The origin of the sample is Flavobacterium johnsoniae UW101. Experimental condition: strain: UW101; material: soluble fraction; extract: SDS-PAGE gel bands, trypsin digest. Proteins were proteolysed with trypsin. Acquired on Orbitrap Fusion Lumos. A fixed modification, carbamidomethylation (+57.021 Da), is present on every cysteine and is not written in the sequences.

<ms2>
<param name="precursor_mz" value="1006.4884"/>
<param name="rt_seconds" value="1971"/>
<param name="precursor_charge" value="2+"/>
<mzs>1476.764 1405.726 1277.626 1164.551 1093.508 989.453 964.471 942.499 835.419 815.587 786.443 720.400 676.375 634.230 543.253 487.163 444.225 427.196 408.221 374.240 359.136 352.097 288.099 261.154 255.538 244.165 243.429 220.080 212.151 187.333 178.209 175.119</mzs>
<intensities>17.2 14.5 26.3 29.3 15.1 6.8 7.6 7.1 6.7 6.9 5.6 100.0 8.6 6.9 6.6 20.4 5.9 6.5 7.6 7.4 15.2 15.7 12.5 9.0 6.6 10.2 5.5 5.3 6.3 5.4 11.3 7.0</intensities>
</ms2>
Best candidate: M(+15.99)GM(+15.99)ALAKLAEEDPTFTVR (confident)
Modified residues: oxidation on M1 and oxidation on M3 | Molecular formula: C86H142N22O29S2 | Intensity explained: 65% | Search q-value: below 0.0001 | From protein: Elongation factor G (fusA, A5FMY3) | Species: Flavobacterium johnsoniae | Measured neutral mass: 2010.962 Da | Order taken from the database: M1-M3, A4-L5, P13-V17
Peaks accounted for: {"175.12": "y1", "288.10": "b3-CH4SO", "352.10": "b3", "359.14": "b4-CH4SO", "543.25": "b6-CH4SO", "720.40": "y6", "835.42": "y7", "964.47": "y8", "1093.51": "y9", "1164.55": "y10", "1277.63": "y11", "1405.73": "y12", "1476.76": "y13"}